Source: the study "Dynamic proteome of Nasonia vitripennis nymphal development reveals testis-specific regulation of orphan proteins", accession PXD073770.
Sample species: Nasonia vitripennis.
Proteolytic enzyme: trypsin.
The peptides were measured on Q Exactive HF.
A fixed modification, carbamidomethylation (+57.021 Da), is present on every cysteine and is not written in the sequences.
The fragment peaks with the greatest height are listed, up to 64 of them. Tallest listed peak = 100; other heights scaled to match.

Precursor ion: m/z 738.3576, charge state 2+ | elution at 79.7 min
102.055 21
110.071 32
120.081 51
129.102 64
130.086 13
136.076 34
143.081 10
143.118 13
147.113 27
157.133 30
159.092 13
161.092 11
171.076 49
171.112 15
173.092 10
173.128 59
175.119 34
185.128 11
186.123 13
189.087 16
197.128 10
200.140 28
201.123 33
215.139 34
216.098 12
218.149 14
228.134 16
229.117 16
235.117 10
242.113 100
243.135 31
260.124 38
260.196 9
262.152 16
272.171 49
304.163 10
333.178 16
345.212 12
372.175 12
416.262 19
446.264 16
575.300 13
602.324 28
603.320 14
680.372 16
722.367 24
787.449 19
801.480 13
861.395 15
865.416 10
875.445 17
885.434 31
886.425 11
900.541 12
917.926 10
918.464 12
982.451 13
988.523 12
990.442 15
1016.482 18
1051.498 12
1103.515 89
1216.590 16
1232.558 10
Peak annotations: 147.113 [y1 +K] | 218.149 [y2 +A] | 333.178 [y3 +D] | 446.264 [y4 +L] | 575.300 [y5 +E] | 722.367 [y6 +F] | 885.434 [y7 +Y] | 1016.482 [y8 +M] | 1103.515 [y9 +S] | 1216.590 [y10 +I] | 189.087 [b2 +ST] | 260.124 [b3 +A] | 129.102 [y1-H2O] | 130.086 [y1-NH3] | 200.140 [y2-H2O] | 201.123 [y2-NH3] | 171.076 [b2-H2O] | 242.113 [b3-H2O] | 161.092 [a2] | 157.133 [AI-CO internal] | 173.092 [TA internal] | 185.128 [AI internal] | 215.139 [EL-CO internal] | 229.117 [LD internal] | 243.135 [EL internal] | 102.055 [immonium E] | 120.081 [immonium F] | 136.076 [immonium Y]
Putative peptide: STAISMYFELDAK, probability 0.99
Modified residues: none
Theoretical neutral mass: 1474.7014 Da
Mass error: -0.5 ppm
Share of listed intensity explained: 59%
Protein's organism: Nasonia vitripennis
Stretches of unproven order: S1-T2